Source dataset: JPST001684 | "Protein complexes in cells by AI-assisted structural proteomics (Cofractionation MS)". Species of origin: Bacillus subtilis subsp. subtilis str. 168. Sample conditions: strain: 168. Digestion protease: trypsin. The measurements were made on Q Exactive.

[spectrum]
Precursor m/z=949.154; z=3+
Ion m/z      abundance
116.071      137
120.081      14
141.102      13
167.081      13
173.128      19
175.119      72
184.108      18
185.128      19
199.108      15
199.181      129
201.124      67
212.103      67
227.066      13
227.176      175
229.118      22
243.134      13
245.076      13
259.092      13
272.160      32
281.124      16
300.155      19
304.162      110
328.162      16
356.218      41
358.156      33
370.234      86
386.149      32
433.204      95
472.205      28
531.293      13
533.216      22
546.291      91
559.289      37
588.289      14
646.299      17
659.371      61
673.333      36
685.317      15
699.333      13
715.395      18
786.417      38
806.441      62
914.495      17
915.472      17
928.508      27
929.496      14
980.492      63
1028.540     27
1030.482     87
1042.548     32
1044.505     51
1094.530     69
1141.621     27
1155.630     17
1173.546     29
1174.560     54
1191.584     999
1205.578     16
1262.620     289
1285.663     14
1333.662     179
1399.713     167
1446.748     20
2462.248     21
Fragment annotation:
m/z 175.119: y1
m/z 304.162: y2
m/z 433.204: y3
m/z 546.291: y4
m/z 659.371: y5
m/z 806.441: y6
m/z 980.492: y7
m/z 1094.530: y8
m/z 1191.584: y9
m/z 1262.620: y10
m/z 1333.662: y11
m/z 1446.748: y12
m/z 227.176: b2
m/z 356.218: b3
m/z 914.495: b9
m/z 1028.540: b10
m/z 1141.621: b11
m/z 1399.713: b13
m/z 1174.560: y9-NH3
m/z 199.181: a2
m/z 184.108: internal PN-CO
m/z 185.128: internal IA
m/z 199.108: internal PT
m/z 201.124: internal DI-CO
m/z 212.103: internal PN
m/z 229.118: internal DI
m/z 243.134: internal LE
m/z 259.092: internal E[+14.0157]D
m/z 300.155: internal DIA
m/z 328.162: internal GGVN
m/z 386.149: internal PNC[+71.0371]
m/z 533.216: internal PNC[+71.0371]F
m/z 559.289: internal PTFGGV
m/z 646.299: internal PNC[+71.0371]FI
m/z 120.081: imm. F
Candidate: LLEPTFGGVNLE[+14.0157]DIAAPNC[+71.0371]FIIEER
ID confidence: outside chance, 15%
Lower-ranked matches: LLE[+14.0157]PTFGGVNLEDIAAPNC[+71.0371]FIIEER - outside chance, 10%; LLEPTFGGVNLED[+14.0157]IAAPNC[+71.0371]FIIEER - outside chance, 10%
Too few site-determining ions to place the modification firmly.